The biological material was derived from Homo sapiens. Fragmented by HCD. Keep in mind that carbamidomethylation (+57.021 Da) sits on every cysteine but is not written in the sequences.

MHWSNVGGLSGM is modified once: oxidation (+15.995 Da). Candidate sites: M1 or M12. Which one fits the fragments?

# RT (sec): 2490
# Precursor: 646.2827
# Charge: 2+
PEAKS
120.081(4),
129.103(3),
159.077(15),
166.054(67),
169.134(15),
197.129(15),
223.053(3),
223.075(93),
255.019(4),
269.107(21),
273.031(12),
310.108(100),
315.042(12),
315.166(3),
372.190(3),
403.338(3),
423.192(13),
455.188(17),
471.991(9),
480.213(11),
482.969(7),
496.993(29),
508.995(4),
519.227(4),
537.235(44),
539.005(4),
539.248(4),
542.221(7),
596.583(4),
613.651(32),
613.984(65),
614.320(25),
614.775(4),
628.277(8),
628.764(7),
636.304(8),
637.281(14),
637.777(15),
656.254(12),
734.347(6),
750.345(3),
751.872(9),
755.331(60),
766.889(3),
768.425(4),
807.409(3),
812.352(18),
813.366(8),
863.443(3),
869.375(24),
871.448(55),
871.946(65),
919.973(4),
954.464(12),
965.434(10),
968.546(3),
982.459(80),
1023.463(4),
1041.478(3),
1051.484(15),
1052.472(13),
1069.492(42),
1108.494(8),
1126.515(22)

So it is M12: MHWSNVGGLSGM[Oxidation]. A fit to y2 at 223.075, y3 at 310.108 and b9 at 982.459 is obtained with M12 and not with M1.

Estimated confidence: secure, 99%
Peak annotations: 166.054 -> y1; 223.075 -> y2; 310.108 -> y3; 423.192 -> y4; 480.213 -> y5; 537.235 -> y6; 636.304 -> y7; 750.345 -> y8; 1023.463 -> y10; 269.107 -> b2; 455.188 -> b3; 542.221 -> b4; 755.331 -> b6; 812.352 -> b7; 869.375 -> b8; 982.459 -> b9; 1069.492 -> b10; 1126.515 -> b11; 159.077 -> y2-CH4SO; 519.227 -> y6-H2O; 965.434 -> b9-NH3; 1051.484 -> b10-H2O; 1052.472 -> b10-NH3; 1108.494 -> b11-H2O; 954.464 -> a9; 637.281 -> prec-H2O²⁺; 315.166 -> int. GGLS; 637.777 -> prec-H2O²⁺+i